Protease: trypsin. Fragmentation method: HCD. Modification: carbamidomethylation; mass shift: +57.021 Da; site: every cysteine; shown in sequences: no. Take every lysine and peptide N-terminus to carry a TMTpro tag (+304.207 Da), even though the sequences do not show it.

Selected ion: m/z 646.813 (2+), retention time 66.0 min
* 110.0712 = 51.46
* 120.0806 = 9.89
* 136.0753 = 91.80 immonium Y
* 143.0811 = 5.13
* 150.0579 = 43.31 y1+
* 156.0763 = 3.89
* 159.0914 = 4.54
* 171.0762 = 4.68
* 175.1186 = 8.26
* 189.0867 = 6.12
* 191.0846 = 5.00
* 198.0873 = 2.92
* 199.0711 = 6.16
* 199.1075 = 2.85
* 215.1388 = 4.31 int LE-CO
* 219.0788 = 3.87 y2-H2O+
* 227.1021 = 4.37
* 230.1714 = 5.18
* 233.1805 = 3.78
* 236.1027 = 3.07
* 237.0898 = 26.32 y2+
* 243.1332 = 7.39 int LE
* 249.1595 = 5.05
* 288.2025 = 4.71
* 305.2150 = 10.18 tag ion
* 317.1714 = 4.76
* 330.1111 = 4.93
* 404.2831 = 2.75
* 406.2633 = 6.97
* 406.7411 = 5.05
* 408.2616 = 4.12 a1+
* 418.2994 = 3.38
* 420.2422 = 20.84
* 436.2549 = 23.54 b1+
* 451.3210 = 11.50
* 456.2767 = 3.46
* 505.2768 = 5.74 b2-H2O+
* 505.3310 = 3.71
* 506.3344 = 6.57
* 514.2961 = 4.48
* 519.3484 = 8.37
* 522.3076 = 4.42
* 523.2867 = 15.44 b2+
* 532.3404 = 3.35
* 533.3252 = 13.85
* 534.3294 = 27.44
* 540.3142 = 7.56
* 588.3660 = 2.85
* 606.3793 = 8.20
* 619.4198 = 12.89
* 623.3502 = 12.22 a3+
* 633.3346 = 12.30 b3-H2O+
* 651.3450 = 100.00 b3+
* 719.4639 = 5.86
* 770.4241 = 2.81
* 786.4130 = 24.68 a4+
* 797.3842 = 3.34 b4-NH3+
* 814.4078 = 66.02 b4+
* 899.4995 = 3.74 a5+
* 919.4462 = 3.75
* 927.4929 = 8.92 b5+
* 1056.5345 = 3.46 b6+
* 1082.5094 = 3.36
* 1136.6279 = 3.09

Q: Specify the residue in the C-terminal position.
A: Methionine (M).

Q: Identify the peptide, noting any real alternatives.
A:
- MSQYLESM | 99%

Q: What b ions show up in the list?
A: b1, b2, b3, b4, b5 and b6.

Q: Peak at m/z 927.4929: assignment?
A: That's b5+ at m/z 927.4929, in other words the first 5 residues (MSQYL), charge 1+.

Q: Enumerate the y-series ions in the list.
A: y1 and y2.